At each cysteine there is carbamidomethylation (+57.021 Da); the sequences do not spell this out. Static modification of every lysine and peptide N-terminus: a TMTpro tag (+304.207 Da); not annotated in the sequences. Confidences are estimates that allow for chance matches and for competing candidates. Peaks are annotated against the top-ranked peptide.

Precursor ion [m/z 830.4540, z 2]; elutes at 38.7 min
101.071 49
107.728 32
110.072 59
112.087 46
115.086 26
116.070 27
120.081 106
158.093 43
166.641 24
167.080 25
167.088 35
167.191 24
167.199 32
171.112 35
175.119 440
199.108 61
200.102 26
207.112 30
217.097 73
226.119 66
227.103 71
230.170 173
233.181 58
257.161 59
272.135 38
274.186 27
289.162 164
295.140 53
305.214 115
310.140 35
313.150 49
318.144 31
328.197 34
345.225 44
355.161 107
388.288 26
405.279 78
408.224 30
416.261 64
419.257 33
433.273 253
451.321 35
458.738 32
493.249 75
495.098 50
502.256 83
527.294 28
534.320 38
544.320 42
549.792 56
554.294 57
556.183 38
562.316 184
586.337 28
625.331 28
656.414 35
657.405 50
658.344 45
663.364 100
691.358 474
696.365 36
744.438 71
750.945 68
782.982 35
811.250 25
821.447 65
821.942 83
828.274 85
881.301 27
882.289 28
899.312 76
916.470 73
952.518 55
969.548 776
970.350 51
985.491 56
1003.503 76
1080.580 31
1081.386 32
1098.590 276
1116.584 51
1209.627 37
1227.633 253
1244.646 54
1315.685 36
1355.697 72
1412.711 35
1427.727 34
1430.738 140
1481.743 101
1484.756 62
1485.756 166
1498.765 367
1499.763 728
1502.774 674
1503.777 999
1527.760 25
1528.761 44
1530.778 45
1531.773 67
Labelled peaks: y1 +R 175.119 | y2 +V 274.186 | y3 +A 345.225 | y4 +A 416.261 | y5 +Q 544.320 | y6 +L 657.405 | y7 +S 744.438 | y9 +PQ 969.548 | y10 +E 1098.590 | y11 +E 1227.633 | b1 +Q 433.273 | b2 +E 562.316 | b3 +E 691.358 | b5 +PQ 916.470 | b6 +S 1003.503 | b7 +L 1116.584 | b8 +Q 1244.646 | b9 +A 1315.685 | y1-NH3 158.093 | y2-NH3 257.161 | y3-NH3 328.197 | y5-NH3 527.294 | y9-NH3 952.518 | y10-H2O 1080.580 | y11-H2O 1209.627 | b6-H2O 985.491 | a1 405.279 | a2 534.320 | a3 663.364 | precursor-H2O(2+) 821.447 | precursor-NH3(2+) 821.942 | int PQS-H2O 295.140 | int PQS 313.150 | int EPQ 355.161 | int PQSLQ 554.294 | int PQSLQA 625.331 | Imm-Q 101.071 | Imm-R-NH3 112.087 | tag ion 305.214
Proposed sequence: QEEPQSLQAAVR (prob. 99%)
Calculated monoisotopic mass: 1658.8912 Da | Intensity explained: 43% | Source protein: Protein PML (PML, P29590) | Neutral mass: 1658.893 Da | Order not fixed by the main ion series: P4-Q5

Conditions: Sample conditions: organism: Homo sapiens; influenza A virus; strain: A549; material: cells; fraction: F14. Enzyme used for proteolysis: trypsin. Method used for fragmentation: HCD.